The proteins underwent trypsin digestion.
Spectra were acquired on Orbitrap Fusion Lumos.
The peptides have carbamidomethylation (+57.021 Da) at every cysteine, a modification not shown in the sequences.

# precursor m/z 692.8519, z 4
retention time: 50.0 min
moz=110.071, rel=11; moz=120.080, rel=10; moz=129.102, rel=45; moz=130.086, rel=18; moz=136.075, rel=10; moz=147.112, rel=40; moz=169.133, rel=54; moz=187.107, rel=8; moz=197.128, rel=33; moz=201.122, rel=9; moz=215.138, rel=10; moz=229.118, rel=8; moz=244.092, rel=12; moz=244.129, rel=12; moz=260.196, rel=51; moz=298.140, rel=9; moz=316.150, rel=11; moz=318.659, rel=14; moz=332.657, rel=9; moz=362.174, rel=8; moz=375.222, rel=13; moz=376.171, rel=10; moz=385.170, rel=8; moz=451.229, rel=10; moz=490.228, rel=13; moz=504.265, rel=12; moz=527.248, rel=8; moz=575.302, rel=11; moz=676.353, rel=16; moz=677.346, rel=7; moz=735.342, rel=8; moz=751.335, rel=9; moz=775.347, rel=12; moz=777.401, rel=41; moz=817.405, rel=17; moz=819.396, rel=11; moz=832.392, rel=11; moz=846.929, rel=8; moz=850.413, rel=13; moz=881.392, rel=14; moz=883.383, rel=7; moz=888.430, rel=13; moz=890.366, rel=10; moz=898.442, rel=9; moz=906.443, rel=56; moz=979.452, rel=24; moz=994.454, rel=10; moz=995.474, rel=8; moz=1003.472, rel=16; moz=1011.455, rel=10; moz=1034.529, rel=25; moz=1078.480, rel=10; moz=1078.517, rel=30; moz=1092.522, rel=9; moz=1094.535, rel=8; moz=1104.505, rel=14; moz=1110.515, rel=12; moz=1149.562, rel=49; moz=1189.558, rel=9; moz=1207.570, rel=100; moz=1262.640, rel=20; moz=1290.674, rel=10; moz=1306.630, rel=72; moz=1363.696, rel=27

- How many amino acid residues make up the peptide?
  It has 25 residues.

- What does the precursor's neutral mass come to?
  2767.378 Da. Working: subtract the proton mass 1.00728 from the m/z, then multiply by 4.

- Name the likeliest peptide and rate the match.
  VPVQDSHSVEIDVTLDKETTAEDIK (confidence 98%)

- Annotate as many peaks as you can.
  110.07 immonium H, 129.10 y1-18, 130.09 y1-17, 147.11 y1, 169.13 a2, 187.11 internal SV, 197.13 b2, 201.12 internal VT, 215.14 internal TL, 229.12 internal VE, 244.09 internal QD, 244.13 internal DK, 260.20 y2, 298.14 internal SVE-18, 316.15 internal SVE, 375.22 y3, 504.27 y4, 527.25 internal PVQDS, 575.30 y5, 676.35 y6, 777.40 y7, 832.39 b8-18, 850.41 b8, 888.43 y8-18, 906.44 y8, 1034.53 y9, 1078.52 b10, 1149.56 y10, 1262.64 y11, 1306.63 b12, 1363.70 y12

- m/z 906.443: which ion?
  The peak at m/z 906.443 belongs to y8, i.e. the last 8 residues (ETTAEDIK), charge 1+.